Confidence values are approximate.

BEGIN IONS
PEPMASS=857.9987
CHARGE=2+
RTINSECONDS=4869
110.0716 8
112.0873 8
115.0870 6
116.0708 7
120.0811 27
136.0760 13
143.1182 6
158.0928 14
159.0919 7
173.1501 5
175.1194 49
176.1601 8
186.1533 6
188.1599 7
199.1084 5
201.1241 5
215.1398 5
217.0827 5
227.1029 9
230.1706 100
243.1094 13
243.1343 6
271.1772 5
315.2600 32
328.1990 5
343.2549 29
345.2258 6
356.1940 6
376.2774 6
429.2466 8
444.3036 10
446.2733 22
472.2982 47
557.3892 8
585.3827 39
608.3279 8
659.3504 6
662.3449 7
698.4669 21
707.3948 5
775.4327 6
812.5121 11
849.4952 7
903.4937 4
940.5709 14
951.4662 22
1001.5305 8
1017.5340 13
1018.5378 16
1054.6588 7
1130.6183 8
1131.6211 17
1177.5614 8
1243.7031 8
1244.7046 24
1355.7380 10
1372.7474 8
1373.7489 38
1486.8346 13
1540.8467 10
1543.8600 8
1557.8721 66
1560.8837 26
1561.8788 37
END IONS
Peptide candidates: {"(tmt)-IELINQLSETGLR": 0.99}
Modifications: a TMT 6/10/11-plex tag on the N-terminus
Monoisotopic mass: 1713.9828 Da
Bonds covered: 10 of 12
Order not fixed by the main ion series: S8-E9, G11-L12
Matched peaks:
- imm R-NH3, 112.0873
- y1-NH3, 158.0928
- y1, 175.1194
- int. LS, 201.1241
- int. EL-CO, 215.1398
- int. SE, 217.0827
- cleaved tag, 230.1706
- int. NQ, 243.1094
- int. EL, 243.1343
- y2-NH3, 271.1772
- a1, 315.2600
- y3-NH3, 328.1990
- b1, 343.2549
- y3, 345.2258
- int. INQ, 356.1940
- y4-NH3, 429.2466
- a2, 444.3036
- y4, 446.2733
- b2, 472.2982
- a3, 557.3892
- b3, 585.3827
- y6, 662.3449
- b4, 698.4669
- y7, 775.4327
- b5, 812.5121
- precursor-NH3^2+, 849.4952
- y8, 903.4937
- b6, 940.5709
- y9, 1017.5340
- y9 iso1, 1018.5378
- y10, 1130.6183
- y11, 1243.7031
- y12, 1372.7474

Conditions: Species of origin: Drosophila melanogaster. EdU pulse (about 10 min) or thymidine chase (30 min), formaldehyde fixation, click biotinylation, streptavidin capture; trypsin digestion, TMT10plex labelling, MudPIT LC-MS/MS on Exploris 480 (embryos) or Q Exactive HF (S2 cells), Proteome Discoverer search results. The sample: extract: iPOND streptavidin pull-down of EdU-labelled nascent chromatin; multiplexed conditions: EdU pulse and thymidine chase replicates. Protein digestion was performed with trypsin. Fragmented using HCD.